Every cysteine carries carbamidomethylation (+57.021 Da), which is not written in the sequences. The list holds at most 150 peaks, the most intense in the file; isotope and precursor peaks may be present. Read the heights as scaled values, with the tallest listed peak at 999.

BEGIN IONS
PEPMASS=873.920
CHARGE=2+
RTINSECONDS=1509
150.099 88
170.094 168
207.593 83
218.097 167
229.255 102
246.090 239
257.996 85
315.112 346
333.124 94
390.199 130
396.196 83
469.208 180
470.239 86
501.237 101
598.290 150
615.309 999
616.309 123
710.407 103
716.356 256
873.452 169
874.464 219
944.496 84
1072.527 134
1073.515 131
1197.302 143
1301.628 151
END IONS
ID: NMSLTQENITPQNEK
ID confidence: firm
Modified residues: none; Monoisotopic mass: 1745.8254 Da; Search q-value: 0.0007; Precursor neutral mass: 1745.825 Da; Order not fixed by the main ion series: N1-M2, T5-Q6, E7-I9, P11-Q12, N13-K15
Interpreted peaks: y5 (615.309), b3-18 (315.112), y6 (716.356), b2 (246.090), a2 (218.097), y11 (1301.628), y9 (1072.527), y3 (390.199), y5 M+1 (616.309), b3 (333.124)

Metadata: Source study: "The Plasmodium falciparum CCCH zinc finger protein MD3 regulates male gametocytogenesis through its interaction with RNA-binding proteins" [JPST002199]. The study asks how the CCCH zinc finger protein MD3 controls male gametocyte development in Plasmodium falciparum. Proximity labelling (BioID) of MD3 in gametocytes, followed by mass spectrometry of the biotinylated proteins, was used to map its interaction network. Sample conditions: organism: Plasmodium falciparum. Proteolysis: trypsin. Fragmentation technique: HCD.